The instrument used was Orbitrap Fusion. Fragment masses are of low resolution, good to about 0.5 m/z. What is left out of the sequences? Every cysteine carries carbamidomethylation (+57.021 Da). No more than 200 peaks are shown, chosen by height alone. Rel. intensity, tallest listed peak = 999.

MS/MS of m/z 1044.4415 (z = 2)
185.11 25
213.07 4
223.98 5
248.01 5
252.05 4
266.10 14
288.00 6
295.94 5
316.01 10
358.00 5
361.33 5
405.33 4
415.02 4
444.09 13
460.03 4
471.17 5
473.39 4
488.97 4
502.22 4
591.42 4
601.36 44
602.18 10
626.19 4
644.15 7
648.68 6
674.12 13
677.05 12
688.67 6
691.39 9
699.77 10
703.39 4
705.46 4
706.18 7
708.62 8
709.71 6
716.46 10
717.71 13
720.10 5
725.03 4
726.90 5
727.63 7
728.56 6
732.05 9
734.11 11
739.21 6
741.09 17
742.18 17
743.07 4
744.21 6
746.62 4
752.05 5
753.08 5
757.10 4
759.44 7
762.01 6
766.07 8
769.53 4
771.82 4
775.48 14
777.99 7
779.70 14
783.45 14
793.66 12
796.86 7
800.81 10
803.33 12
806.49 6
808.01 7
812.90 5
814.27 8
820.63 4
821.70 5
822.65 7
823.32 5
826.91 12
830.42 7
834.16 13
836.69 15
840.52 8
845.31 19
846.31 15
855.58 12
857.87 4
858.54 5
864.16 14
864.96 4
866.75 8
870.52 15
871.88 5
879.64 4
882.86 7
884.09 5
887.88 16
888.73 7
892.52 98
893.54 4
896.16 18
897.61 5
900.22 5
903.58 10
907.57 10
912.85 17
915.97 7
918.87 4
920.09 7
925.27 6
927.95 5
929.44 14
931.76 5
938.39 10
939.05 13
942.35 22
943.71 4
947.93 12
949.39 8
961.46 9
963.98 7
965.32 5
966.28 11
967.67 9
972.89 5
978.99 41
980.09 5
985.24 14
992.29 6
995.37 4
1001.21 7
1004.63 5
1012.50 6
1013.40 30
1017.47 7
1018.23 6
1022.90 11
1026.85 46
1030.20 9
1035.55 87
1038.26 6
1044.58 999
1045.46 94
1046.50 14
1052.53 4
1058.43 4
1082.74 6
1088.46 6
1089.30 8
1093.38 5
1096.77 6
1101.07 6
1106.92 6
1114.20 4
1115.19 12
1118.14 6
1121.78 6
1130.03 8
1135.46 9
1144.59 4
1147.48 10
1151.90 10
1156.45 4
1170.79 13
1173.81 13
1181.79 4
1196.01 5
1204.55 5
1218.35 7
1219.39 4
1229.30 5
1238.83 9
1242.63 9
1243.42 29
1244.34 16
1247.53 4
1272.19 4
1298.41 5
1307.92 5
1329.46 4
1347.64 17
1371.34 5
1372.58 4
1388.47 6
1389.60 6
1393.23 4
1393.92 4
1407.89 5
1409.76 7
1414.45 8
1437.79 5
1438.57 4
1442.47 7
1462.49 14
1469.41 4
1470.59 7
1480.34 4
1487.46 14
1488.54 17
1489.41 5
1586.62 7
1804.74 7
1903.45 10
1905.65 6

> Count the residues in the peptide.
Residue count: 17.

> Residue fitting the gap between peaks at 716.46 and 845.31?
The gap comes to 128.85. The residue that fits is glutamate (E), residue mass 129.04.

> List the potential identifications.
  HQGHR[+10.0083]DEEEDEDVSTER[+10.0083] (confidence 99%)

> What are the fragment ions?
185.11 y(1), 248.01 b(2)-H2O, 266.10 b(2), 460.03 b(4), 502.22 y(4), 601.36 y(5), 602.18 y(5) isotope, 626.19 b(5), 716.46 y(6), 732.05 y(12)²⁺, 741.09 b(6), 845.31 y(7), 870.52 b(7), 887.88 b(15)²⁺, 942.35 y(8)-H2O, 1035.55 precursor-H2O²⁺, 1243.42 b(10), 1244.34 b(10) isotope, 1329.46 y(11)-H2O, 1347.64 y(11), 1462.49 y(12), 1470.59 b(12)-NH3, 1487.46 b(12), 1586.62 b(13), 1804.74 y(15)-H2O

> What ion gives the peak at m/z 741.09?
The ion b(6) gives the peak at m/z 741.09; it corresponds to the first 6 residues (HQGHRD), charge 1+.

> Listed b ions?
b2, b4, b5, b6, b7, b10, b12, b13 and b15.